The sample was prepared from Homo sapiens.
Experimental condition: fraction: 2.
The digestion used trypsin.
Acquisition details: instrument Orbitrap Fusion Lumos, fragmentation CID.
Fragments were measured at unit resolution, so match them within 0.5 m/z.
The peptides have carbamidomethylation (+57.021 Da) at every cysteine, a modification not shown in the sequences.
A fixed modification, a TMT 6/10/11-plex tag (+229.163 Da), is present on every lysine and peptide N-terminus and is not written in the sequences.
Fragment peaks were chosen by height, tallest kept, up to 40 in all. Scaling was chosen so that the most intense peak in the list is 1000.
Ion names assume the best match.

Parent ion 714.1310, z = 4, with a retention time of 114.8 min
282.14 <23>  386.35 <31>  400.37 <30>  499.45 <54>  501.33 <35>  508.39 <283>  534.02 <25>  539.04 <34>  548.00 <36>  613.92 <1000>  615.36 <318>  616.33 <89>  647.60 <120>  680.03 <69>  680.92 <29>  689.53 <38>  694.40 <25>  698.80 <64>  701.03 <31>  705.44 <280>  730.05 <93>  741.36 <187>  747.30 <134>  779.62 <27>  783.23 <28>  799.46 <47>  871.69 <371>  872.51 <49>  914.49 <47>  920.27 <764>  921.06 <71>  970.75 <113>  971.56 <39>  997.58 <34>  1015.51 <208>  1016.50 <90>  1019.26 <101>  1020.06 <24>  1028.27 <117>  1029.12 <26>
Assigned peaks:
ion	m/z
b3	501.33
b8^2	508.39
y14^3	613.92
b4	615.36
b4 M+1	616.33
y15^3	647.60
b12-H2O^2	689.53
b5-H2O	694.40
y10^2	730.05
y4	741.36
y18^3	747.30
y11^2	779.62
b6	799.46
y13^2	871.69
b7	914.49
y14^2	920.27
y15^2	970.75
b8-H2O	997.58
b8	1015.51
b8 M+1	1016.50
y16-H2O^2	1019.26
y16^2	1028.27
Possible sequences:
* ASLNPSDTPPSVVNEDFLHDLK - 90%
Modifications: only the fixed ones; Elemental formula: C121[13C]8H203N29[15N]2O41; Error: -0.5 ppm; Share of listed intensity explained: 82%; Cleavages seen: 9 of 21; From protein: Alkyldihydroxyacetonephosphate synthase, peroxisomal (AGPS, O00116); Protein's organism: Homo sapiens; Neutral mass: 2852.495 Da; Order not fixed by the main ion series: A1-L3, P5-S6, P10-S11, V13-L18, H19-K22